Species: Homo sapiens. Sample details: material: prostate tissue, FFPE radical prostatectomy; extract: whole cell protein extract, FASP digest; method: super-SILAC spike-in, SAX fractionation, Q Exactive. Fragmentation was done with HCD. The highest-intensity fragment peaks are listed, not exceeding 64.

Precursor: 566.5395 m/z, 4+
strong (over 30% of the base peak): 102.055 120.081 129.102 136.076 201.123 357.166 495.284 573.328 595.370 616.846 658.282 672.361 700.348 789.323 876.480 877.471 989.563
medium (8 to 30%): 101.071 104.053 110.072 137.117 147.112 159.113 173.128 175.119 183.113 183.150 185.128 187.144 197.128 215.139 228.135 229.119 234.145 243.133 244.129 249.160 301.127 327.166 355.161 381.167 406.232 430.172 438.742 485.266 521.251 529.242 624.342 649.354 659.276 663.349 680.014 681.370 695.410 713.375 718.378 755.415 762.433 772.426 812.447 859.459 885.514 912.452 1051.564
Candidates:
1. DLYHEMIESGVINLKDATSK: 0.99
PTMs: none
Elemental formula: C98H159N25O34S
Taxon: Homo sapiens
Neutral mass: 2262.129 Da
Order taken from the database: D1-L2, Y3-H4, G10-V11, A17-T18
Labelled peaks:
E immonium	102.055
M immonium	104.053
H immonium	110.072
y1-18	129.102
Y immonium	136.076
y1	147.112
a2	201.123
internal-IE-28	215.139
internal-IN	228.135
b2	229.119
y2	234.145
internal-IE	243.133
internal-KD	244.129
y4	406.232
internal-YHE	430.172
y8^2	438.742
y9^2	495.284
y5	521.251
b4	529.242
y11^2	573.328
y12^2	616.846
y6	649.354
b5	658.282
y13-18^2	672.361
y13^2	681.370
y7	762.433
b6	789.323
y8-17	859.459
y8	876.480
y9	989.563